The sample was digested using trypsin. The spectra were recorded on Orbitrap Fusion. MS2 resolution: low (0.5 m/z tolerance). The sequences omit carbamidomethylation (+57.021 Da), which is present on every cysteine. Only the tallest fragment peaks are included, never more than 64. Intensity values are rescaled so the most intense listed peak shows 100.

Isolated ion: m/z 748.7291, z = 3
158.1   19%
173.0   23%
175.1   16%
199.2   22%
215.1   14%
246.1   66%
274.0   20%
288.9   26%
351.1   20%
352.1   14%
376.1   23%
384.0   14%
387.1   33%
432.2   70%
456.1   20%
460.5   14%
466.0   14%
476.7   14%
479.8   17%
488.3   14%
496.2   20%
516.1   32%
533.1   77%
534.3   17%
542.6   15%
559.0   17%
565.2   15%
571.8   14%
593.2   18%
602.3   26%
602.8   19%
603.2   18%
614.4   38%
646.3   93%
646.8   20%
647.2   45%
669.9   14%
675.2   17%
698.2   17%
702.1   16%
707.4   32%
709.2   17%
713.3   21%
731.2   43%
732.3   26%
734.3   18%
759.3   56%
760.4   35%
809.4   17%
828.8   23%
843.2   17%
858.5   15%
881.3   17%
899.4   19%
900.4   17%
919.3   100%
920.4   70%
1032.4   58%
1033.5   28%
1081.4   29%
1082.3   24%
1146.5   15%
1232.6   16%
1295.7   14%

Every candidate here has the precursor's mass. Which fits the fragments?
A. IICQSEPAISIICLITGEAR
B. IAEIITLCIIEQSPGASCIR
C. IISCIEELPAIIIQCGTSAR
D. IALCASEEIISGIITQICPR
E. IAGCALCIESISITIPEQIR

Answer: A
b and y ions matched: 16 for A, 3 for B, 2 for C, 3 for D and 1 for E.

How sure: 99%
Peak labels: 919.3: y8, 646.3: y6, 533.1: y5, 432.2: y4, 920.4: y8 iso1, 246.1: y2, 1032.4: y9, 759.3: y7, 731.2: b6, 760.4: y7 iso1, 387.1: b3, 516.1: y5-NH3, 1081.4: b10-H2O, 1033.5: y9 iso1, 732.3: b6 iso1, 602.3: b5, 1082.3: b10-H2O iso1, 199.2: a2, 713.3: b6-H2O, 899.4: b8, 734.3: b13-H2O^2, 709.2: y13^2, 534.3: y5 iso1, 881.3: b8-H2O, 1232.6: y11, 175.1: y1